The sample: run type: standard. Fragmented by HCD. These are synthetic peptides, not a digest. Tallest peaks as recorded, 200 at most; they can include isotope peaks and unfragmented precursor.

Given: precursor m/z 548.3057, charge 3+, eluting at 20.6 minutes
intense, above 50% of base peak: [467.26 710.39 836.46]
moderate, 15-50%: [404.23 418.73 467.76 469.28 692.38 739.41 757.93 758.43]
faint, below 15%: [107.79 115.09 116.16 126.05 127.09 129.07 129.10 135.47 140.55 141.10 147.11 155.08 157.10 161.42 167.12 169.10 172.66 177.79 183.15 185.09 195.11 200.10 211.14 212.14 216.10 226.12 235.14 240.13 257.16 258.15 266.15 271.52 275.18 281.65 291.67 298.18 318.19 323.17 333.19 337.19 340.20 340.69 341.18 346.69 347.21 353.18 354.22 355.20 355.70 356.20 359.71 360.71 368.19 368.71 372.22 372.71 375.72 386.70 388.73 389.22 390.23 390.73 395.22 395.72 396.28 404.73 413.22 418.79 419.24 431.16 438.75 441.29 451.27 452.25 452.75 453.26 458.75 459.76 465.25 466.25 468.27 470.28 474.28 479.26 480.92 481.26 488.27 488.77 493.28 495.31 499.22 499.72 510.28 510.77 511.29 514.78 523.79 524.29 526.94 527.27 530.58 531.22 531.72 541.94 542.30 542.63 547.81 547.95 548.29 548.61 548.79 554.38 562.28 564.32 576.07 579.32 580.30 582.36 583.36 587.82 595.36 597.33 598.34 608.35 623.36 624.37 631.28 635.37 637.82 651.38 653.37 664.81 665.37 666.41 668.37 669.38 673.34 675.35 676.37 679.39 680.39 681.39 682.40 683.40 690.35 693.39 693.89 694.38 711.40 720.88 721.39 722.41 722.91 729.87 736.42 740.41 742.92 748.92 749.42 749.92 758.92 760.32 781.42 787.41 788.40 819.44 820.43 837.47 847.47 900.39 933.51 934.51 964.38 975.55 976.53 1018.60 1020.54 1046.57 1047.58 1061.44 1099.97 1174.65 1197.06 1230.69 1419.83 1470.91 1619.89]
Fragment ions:
147.11: y1
372.22: y3
469.28: y4
235.14: y4²⁺
597.33: y5
668.37: y6
739.41: y7
836.46: y8
418.73: y8²⁺
933.51: y9
467.26: y9²⁺
1020.54: y10
510.77: y10²⁺
1230.69: y12
722.41: y14²⁺
757.93: y15²⁺
129.07: b2
200.10: b3
413.22: b5
510.28: b6
623.36: b7
710.39: b8
355.70: b8²⁺
404.23: b9²⁺
452.75: b10²⁺
975.55: b11
488.27: b11²⁺
1046.57: b12
523.79: b12²⁺
587.82: b13²⁺
129.10: y1-H2O
257.16: y2-H2O
258.15: y2-NH3
354.22: y3-H2O
355.20: y3-NH3
451.27: y4-H2O
452.25: y4-NH3
580.30: y5-NH3
819.44: y8-NH3
458.75: y9-NH3²⁺
748.92: y15-H2O²⁺
749.42: y15-NH3²⁺
692.38: b8-H2O
346.69: b8-H2O²⁺
479.26: b11-H2O²⁺
514.78: b12-H2O²⁺
595.36: a7
682.40: a8
542.30: parent-H2O³⁺
141.10: PA-CO internal
157.10: SP-CO internal
167.12: PP-CO internal
169.10: PA internal
183.15: PL-CO internal
185.09: SP internal
195.11: PP internal
211.14: PL internal
226.12: QP internal
240.13: PAA internal
266.15: PPA internal
323.17: QPP internal
337.19: PPAA internal
353.18: SPPA internal
356.20: AAGR internal
368.19: PAAQ internal
465.25: PPAAQ internal
404.73: b9²⁺ 13C
419.24: y8²⁺ 13C
453.26: b10²⁺ 13C
466.25: PPAAQ internal 13C
467.76: y9²⁺ 13C
468.27: y9²⁺ 13C2
470.28: y4 13C
488.77: b11²⁺ 13C
524.29: b12²⁺ 13C
542.63: parent-H2O³⁺ 13C
624.37: b7 13C
669.38: y6 13C
683.40: a8 13C
693.39: b8-H2O 13C
694.38: b8-H2O 13C2
711.40: b8 13C
722.91: y14²⁺ 13C
740.41: y7 13C
749.92: y15-NH3²⁺ 13C
758.43: y15²⁺ 13C
758.92: y15²⁺ 13C2
837.47: y8 13C
934.51: y9 13C
1047.58: b12 13C
Call: GAAGRPLSPPAAQPPQK (99%)
Modifications: none
Elemental formula: C72H119N23O21
Precursor error: +0.1 ppm
Matched intensity: 84%
Bonds covered: 13 of 16